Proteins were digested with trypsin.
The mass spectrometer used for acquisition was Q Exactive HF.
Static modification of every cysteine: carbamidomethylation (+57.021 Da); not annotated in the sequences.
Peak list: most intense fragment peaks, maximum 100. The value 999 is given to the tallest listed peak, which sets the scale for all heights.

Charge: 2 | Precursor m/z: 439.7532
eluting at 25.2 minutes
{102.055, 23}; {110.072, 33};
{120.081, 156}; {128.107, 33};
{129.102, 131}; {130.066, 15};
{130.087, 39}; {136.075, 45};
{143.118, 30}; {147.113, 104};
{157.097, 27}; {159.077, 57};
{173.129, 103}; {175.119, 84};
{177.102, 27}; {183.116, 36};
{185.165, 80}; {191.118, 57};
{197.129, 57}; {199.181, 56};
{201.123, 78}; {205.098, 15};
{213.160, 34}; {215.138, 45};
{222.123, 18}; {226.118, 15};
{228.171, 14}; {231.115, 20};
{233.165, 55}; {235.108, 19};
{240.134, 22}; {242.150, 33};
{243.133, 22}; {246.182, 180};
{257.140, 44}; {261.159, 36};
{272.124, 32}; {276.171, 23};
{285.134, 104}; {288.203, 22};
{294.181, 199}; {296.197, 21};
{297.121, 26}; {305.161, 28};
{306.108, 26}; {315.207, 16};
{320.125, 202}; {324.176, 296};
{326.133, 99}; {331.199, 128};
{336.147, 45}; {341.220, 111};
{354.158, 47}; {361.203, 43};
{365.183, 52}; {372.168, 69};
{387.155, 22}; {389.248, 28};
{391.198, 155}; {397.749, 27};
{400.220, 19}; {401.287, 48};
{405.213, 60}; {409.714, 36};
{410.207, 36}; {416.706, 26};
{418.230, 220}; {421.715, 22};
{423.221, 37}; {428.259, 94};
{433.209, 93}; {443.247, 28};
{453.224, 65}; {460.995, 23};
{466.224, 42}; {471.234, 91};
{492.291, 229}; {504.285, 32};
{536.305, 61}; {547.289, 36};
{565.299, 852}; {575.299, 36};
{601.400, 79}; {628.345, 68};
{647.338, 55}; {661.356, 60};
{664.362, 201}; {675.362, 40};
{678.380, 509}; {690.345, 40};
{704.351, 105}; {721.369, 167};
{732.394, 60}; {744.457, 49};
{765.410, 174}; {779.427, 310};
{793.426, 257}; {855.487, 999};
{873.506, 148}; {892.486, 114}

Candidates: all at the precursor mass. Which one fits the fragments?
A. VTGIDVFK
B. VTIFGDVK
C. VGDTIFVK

It's B: VTIFGDVK. b and y ions matched in the spectrum: 6 for A, 8 for B and 6 for C.

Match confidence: very strong
Annotated peaks:
| m/z | ion |
|---|---|
| 120.081 | F immonium |
| 129.102 | y(1)-18 |
| 130.087 | y(1)-17 |
| 147.113 | y(1) |
| 173.129 | a(2) |
| 183.116 | b(2)-18 |
| 201.123 | b(2) |
| 228.171 | y(2)-18 |
| 246.182 | y(2) |
| 272.124 | internal GDV |
| 296.197 | b(3)-18 |
| 320.125 | internal FGD |
| 400.220 | y(4)-18 |
| 418.230 | y(4) |
| 433.209 | internal IFGD |
| 547.289 | y(5)-18 |
| 565.299 | y(5) |
| 661.356 | y(6)-17 |
| 678.380 | y(6) |
| 732.394 | b(7) |
| 779.427 | y(7) |